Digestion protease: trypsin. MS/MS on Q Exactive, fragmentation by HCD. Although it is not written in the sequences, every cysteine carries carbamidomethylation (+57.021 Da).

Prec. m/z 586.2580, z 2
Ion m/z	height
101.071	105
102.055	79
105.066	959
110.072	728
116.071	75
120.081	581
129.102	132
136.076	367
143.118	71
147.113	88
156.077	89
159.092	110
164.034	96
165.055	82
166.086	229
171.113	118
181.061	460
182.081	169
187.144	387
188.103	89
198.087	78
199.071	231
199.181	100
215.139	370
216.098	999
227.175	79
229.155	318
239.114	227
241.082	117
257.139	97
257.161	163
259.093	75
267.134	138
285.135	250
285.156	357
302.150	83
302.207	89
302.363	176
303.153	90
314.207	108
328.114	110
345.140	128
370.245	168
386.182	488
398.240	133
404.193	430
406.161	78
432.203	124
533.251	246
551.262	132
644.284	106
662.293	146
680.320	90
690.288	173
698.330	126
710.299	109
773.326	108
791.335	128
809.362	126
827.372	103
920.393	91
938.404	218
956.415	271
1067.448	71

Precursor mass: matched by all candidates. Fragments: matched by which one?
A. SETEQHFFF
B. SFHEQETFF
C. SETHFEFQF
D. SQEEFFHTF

Result: D, SQEEFFHTF. Counting the matched b and y ions gives 1 for A, 1 for B, 1 for C and 9 for D.

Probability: 0.99
Fragment ions: Q immonium = 101.071, E immonium = 102.055, H immonium = 110.072, F immonium = 120.081, y1+ = 166.086, a2+ = 188.103, b2-H2O+ = 198.087, b2-NH3+ = 199.071, b2+ = 216.098, int(HT) = 239.114, int(EE-H2O) = 241.082, int(FH-CO) = 257.139, int(EE) = 259.093, y2+ = 267.134, int(FH) = 285.135, b3-NH3+ = 328.114, b3+ = 345.140, y3-H2O+ = 386.182, y3+ = 404.193, int(EEF) = 406.161, int(FFH) = 432.203, y4-H2O+ = 533.251, y4+ = 551.262, y5-H2O+ = 680.320, y5+ = 698.330, y6-H2O+ = 809.362, y6+ = 827.372, y7-H2O+ = 938.404, y7+ = 956.415, y8-NH3+ = 1067.448